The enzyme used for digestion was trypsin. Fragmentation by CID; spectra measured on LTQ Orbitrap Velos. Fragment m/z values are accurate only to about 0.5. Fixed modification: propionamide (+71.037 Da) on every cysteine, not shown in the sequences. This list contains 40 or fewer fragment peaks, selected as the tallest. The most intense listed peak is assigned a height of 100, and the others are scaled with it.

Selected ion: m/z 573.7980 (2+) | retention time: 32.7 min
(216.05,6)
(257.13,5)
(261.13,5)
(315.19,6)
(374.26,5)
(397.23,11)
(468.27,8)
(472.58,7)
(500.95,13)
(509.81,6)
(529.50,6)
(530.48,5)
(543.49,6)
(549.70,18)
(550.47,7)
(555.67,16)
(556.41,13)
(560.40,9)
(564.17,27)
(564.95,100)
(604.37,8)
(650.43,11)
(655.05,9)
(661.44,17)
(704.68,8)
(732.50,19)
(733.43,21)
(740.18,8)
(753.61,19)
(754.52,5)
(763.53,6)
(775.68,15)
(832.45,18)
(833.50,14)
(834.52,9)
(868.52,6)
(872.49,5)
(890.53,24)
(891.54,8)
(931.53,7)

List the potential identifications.
AGGAGTATWLGGK
How sure: very strong

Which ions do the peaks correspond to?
[(257.13, "b4"), (261.13, "y3"), (374.26, "y4"), (397.23, "b6-H2O"), (468.27, "b7-H2O"), (509.81, "y11++"), (543.49, "y5-NH3"), (560.40, "y5"), (564.95, "prec-H2O++"), (661.44, "y6"), (732.50, "y7"), (833.50, "y8"), (834.52, "y8 isotope"), (868.52, "b10-H2O"), (872.49, "y9-H2O"), (890.53, "y9"), (891.54, "y9 isotope")]

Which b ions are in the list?
b4.

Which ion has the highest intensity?
The signal at m/z 564.95 corresponds to prec-H2O++, namely the whole peptide after loss of water.

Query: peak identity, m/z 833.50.
m/z 833.50 = y8; the last 8 residues (TATWLGGK), charge 1+.